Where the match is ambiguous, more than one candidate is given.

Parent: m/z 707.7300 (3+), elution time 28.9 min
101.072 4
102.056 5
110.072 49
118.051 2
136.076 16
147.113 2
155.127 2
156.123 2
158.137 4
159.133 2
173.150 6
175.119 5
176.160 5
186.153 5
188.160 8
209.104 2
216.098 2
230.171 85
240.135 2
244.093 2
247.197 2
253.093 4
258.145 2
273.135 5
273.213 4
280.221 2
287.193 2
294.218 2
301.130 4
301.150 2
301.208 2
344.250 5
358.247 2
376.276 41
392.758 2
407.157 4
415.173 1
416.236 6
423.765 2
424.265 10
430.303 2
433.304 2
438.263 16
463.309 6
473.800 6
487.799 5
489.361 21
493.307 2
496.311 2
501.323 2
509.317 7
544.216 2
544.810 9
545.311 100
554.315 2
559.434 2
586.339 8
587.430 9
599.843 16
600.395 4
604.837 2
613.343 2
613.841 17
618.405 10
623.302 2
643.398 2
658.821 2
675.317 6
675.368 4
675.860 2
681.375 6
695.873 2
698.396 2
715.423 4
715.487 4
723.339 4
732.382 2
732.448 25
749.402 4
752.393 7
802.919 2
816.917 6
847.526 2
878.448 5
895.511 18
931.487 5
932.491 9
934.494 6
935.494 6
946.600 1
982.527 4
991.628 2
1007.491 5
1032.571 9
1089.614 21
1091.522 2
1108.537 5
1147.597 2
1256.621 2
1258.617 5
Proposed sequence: (+229.16)-K(+229.16)QC(+57.02)VDHYNEIK(+229.16), probability 99%
Modified residues: a TMT 6/10/11-plex tag on the N-terminus, a TMT 6/10/11-plex tag on K1, carbamidomethylation on C3 and a TMT 6/10/11-plex tag on K11; Formula: C85[13C]12H156N21[15N]3O26S; Error: +1.2 ppm; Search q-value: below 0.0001; Source protein: NADH dehydrogenase [ubiquinone] 1 alpha subcomplex subunit 10, mitochondrial (Ndufa10, Q99LC3); Protein positions: 181-191
Annotated peaks: 101.072 immonium Q, 102.056 immonium E, 110.072 immonium H, 136.076 immonium Y, 216.098 internal NE-CO, 230.171 tag ion, 244.093 internal NE, 253.093 internal DH, 273.135 internal HY-CO, 294.218 b1++, 301.130 internal HY, 358.247 b2++, 376.276 y1, 407.157 internal YNE, 415.173 internal HYN, 438.263 b3++, 487.799 b4++, 489.361 y2, 544.216 internal HYNE, 545.311 b5++, 559.434 a1, 587.430 b1, 600.395 y3-H2O, 604.837 b6-H2O++, 613.841 b6++, 618.405 y3, 715.423 y4-NH3, 715.487 b2, 732.448 y4, 752.393 b8++, 816.917 b9++, 847.526 a3, 895.511 y5, 1032.571 y6, 1089.614 b5, 1147.597 y7

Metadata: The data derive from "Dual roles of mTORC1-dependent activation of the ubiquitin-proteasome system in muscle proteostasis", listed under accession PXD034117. The sample was obtained from Mus musculus. Recorded for this sample: material: skeletal muscle. Peptides were produced with trypsin as the protease. What were the spectra measured on? Q Exactive HF.